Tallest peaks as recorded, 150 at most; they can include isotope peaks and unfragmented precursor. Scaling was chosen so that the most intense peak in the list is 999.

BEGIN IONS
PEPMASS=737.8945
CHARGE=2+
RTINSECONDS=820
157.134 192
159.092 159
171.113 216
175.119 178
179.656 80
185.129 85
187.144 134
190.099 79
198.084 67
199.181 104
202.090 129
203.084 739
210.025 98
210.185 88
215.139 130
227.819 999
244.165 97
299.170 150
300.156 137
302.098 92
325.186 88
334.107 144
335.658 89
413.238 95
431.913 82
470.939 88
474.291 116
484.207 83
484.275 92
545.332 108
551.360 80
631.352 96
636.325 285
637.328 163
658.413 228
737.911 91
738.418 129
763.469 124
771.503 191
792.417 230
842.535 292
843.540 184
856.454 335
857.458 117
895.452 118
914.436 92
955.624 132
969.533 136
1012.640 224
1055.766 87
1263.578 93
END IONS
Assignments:
b3+	334.107
y4+	474.291
y5+	545.332
y6+	658.413
y7+	771.503
y8+	842.535
y8+ iso1	843.540
y9+	955.624
y10+	1012.640
Likeliest peptide: MSDEGLAILADIVK - very high, 99%
Molecular formula: C64H111N15O22S | Calculated mass: 1473.7749 Da | Precursor mass error: -0.3 ppm | Share of listed intensity explained: 19% | Bonds covered: 8 of 13 | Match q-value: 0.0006

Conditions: The digesting enzyme was trypsin. These spectra were measured on Orbitrap Exploris 240.